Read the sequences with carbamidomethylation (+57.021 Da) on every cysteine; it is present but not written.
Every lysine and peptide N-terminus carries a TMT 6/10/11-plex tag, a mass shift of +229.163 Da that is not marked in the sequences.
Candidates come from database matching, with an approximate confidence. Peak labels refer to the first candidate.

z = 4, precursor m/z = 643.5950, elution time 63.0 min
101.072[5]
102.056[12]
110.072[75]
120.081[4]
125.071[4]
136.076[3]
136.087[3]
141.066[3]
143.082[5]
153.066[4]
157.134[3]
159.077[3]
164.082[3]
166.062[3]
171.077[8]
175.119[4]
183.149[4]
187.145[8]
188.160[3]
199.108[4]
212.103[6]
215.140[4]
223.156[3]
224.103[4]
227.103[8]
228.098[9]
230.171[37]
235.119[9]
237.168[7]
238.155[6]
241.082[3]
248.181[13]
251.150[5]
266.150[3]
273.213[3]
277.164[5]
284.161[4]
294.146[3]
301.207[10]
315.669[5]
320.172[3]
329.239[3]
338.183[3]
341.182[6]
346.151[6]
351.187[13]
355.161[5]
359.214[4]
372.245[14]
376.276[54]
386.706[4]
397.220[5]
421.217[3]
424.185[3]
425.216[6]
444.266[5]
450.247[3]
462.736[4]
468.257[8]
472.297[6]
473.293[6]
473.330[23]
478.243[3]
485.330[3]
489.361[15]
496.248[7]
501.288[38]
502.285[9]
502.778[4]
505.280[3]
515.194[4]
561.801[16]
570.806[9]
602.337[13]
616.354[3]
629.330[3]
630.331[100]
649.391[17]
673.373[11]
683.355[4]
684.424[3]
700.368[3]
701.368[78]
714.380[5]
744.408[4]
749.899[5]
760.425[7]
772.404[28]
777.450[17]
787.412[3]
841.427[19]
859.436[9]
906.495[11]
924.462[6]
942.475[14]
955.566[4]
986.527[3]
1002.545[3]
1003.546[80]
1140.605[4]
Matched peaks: y1 at 376.276; y2 at 489.361; y3 at 649.391; y4 at 777.450; y5 at 906.495; y6 at 1003.546; y7 at 1140.605; y7++ at 570.806; y10++ at 714.380; y11++ at 749.899; b1 at 301.207; b2 at 372.245; b3 at 501.288; b4 at 630.331; b5 at 701.368; b6 at 772.404; b7 at 859.436; y4-NH3 at 760.425; y6-NH3 at 986.527; y7-H2O++ at 561.801; b5-H2O at 683.355; b7-H2O at 841.427; b8-H2O at 942.475; a1 at 273.213; a3 at 473.293; a4 at 602.337; a5 at 673.373; a6 at 744.408; int. AS-H2O at 141.066; int. AA at 143.082; int. AS at 159.077; int. TL-CO at 187.145; int. PE-CO at 199.108; int. TL at 215.140; int. IH-CO at 223.156; int. PE at 227.103; int. HP at 235.119; int. IH at 251.150; int. SIH-H2O at 320.172; int. SIH at 338.183; int. PEQ at 355.161; int. SSIH at 425.216; int. PEQC at 515.194; immonium Q at 101.072; immonium E at 102.056; immonium H at 110.072; tag ion at 230.171
Peptide call: AAEEAASTLASSIHPEQCIK [0.99]
Formula: C104[13C]8H185N27[15N]2O37S
Mass error: +3.6 ppm
Bond coverage: 16 of 19
Source protein: CLIP-associating protein 1 (Clasp1, Q80TV8)
Location: 1403-1422
Species: Mus musculus
Order not shown by the fragments: T8-L9, S11-I13

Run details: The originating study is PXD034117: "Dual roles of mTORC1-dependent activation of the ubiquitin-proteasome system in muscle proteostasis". The sample is from Mus musculus. Conditions of this sample: material: skeletal muscle. Cleaved with trypsin. The instrument in this experiment was Q Exactive HF.